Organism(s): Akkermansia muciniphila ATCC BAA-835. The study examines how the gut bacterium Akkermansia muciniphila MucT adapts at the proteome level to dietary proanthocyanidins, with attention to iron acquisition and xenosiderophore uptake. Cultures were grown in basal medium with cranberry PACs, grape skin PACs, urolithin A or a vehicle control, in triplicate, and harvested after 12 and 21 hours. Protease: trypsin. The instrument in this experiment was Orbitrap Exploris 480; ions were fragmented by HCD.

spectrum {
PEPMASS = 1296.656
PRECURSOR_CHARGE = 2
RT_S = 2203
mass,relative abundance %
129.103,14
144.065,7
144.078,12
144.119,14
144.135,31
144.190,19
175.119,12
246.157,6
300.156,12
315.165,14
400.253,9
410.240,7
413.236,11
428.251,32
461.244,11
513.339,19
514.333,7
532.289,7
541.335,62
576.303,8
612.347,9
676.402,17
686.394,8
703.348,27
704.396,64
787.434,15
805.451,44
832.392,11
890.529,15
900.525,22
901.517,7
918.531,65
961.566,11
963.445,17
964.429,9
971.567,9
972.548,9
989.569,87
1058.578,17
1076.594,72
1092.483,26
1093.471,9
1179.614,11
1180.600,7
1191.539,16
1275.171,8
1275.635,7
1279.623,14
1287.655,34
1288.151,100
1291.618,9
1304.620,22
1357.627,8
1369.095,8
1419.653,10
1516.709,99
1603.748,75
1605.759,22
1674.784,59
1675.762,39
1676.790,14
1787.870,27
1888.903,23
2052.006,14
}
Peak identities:
m/z 1288.15: precursor-NH3++
m/z 1516.71: y14
m/z 989.57: b9
m/z 1603.75: y15
m/z 1076.59: b10
m/z 918.53: b8
m/z 704.40: b6
m/z 541.34: b5
m/z 1674.78: y16
m/z 805.45: b7
m/z 1287.66: precursor-H2O++
m/z 428.25: b4
m/z 1787.87: y17
m/z 703.35: y7
m/z 1092.48: y10
m/z 1888.90: y18
m/z 1304.62: y12
m/z 900.53: b8-H2O
m/z 513.34: a5
m/z 676.40: a6
m/z 1058.58: b10-H2O
m/z 963.45: y9
m/z 1191.54: y11
m/z 787.43: b7-H2O
m/z 890.53: a8
m/z 315.17: b3
m/z 2052.01: y19
m/z 175.12: y1
m/z 300.16: GEL internal
m/z 832.39: y8
m/z 461.24: y4
m/z 961.57: a9
m/z 1419.65: y13
m/z 972.55: b9-NH3
m/z 971.57: b9-H2O
m/z 400.25: a4
m/z 686.39: b6-H2O
m/z 532.29: y5
m/z 901.52: b8-NH3
m/z 410.24: b4-H2O
m/z 246.16: y2
Shortlist:
1. KGELLYTLASPDIVEMEGNASQAR (0.99)
Monoisotopic mass: 2591.2901 Da; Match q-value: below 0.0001; Taxon: Akkermansia muciniphila; Precursor neutral mass: 2591.297 Da; Residues the ladder does not order: K1-E3, G18-N19, S21-Q22